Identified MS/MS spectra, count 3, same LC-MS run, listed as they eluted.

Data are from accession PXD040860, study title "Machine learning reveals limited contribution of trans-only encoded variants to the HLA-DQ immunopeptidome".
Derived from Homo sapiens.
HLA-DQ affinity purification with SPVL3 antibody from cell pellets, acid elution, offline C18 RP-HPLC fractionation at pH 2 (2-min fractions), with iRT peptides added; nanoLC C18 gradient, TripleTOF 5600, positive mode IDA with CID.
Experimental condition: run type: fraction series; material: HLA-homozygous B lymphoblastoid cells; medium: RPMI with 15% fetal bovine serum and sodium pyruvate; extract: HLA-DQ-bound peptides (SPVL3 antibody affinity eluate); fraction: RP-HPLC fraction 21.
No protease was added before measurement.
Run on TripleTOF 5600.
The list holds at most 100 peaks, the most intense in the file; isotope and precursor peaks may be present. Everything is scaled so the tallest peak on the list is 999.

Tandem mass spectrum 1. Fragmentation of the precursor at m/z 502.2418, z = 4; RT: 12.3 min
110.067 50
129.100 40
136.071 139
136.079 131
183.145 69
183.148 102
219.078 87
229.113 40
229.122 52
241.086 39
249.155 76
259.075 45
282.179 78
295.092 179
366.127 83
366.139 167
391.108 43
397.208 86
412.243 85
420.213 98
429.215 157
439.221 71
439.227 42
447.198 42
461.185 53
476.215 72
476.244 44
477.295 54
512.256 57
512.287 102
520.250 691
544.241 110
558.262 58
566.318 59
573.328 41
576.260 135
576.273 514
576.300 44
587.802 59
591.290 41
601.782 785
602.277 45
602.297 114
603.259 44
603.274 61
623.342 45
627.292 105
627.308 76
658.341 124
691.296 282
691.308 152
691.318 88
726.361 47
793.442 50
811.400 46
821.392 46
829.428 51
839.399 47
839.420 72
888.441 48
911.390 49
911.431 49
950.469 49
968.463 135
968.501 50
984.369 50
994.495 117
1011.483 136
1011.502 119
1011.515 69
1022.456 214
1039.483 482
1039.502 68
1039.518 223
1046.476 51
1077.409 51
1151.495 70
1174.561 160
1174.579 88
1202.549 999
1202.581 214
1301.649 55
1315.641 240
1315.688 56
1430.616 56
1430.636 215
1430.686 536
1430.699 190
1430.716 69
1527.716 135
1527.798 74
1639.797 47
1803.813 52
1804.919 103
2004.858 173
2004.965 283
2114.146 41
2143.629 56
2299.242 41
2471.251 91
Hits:
1. KGSRHGSEEAYIDPIAM(ox)E - confident, 99%
Modified residues: oxidation on M17
Backbone bonds with an ion: 11 of 17
Explained peaks: 295.092 = y2, 366.127 = y3, 576.273 = y5, 691.296 = y6, 566.318 = b5, 623.342 = b6, 839.420 = b8, 420.213 = b8++, 968.463 = b9, 1039.483 = b10, 520.250 = b10++, 1202.549 = b11, 601.782 = b11++, 1315.641 = b12, 439.221 = b12+++, 1430.686 = b13, 1527.716 = b14, 558.262 = y5-H2O, 1803.813 = y16-NH3, 821.392 = b8-H2O, 476.215 = b9-NH3++, 1022.456 = b10-NH3, 1011.502 = a10, 1174.561 = a11, 219.078 = int(AM(ox)), 282.179 = int(PIA), 397.208 = int(DPIA), 429.215 = int(PIAM(ox))

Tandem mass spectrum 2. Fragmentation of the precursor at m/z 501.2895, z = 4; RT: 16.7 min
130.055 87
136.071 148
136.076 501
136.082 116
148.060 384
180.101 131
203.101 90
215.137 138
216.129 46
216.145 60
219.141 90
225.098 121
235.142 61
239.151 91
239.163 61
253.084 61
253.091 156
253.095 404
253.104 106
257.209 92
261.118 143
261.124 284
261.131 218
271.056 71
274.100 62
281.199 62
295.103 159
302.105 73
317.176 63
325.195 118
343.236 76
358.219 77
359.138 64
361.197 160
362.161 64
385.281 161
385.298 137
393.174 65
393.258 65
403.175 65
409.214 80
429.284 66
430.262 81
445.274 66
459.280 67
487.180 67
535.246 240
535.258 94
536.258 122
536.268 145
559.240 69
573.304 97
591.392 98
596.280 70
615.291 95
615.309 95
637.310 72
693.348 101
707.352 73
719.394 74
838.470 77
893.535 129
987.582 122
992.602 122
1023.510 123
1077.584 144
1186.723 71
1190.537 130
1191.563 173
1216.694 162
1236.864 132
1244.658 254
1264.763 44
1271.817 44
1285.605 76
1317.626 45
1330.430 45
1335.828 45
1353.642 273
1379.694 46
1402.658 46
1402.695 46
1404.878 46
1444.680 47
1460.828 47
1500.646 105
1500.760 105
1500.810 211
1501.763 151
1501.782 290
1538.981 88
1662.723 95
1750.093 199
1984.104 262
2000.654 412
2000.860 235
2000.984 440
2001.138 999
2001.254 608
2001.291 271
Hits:
1. DHPNIIRLEGVVTKSKPV - probable, 90%
Modified residues: none
Backbone bonds with an ion: 7 of 17
Explained peaks: 215.137 = y2, 343.236 = y3, 430.262 = y4, 429.284 = y8++, 1538.981 = y14, 1750.093 = y16, 253.095 = b2, 573.304 = b10++, 1244.658 = b11, 225.098 = a2, 1216.694 = a11

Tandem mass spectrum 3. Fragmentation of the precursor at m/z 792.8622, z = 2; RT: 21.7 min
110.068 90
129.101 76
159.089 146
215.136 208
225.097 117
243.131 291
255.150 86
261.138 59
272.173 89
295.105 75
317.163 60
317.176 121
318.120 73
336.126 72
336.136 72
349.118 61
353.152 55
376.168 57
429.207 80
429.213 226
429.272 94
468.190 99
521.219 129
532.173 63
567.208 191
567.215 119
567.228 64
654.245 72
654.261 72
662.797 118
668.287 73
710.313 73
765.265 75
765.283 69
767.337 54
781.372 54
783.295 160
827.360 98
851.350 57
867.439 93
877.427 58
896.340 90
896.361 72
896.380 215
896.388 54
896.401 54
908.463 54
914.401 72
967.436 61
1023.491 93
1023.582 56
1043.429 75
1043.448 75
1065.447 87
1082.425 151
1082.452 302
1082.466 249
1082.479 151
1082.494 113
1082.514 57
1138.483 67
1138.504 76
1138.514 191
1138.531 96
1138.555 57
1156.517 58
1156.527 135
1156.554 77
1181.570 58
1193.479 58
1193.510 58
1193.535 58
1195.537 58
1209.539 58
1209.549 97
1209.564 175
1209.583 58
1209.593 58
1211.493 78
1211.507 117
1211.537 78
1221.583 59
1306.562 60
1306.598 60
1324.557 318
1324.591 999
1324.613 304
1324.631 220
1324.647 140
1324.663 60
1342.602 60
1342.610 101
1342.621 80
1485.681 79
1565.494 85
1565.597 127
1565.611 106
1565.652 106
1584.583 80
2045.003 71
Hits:
1. IEWLESHQDADIE - confident, 99%
Modified residues: none
Backbone bonds with an ion: 9 of 12
Explained peaks: 376.168 = y3, 827.360 = y7, 914.401 = y8, 1043.429 = y9, 1156.517 = y10, 1342.602 = y11, 243.131 = b2, 429.213 = b3, 1023.491 = b8, 1138.514 = b9, 1209.549 = b10, 1324.591 = b11, 662.797 = b11++, 429.207 = y4-H2O, 896.380 = y8-H2O, 1138.504 = y10-H2O, 877.427 = b7-H2O, 1306.562 = b11-H2O, 215.136 = a2, 159.089 = imm. W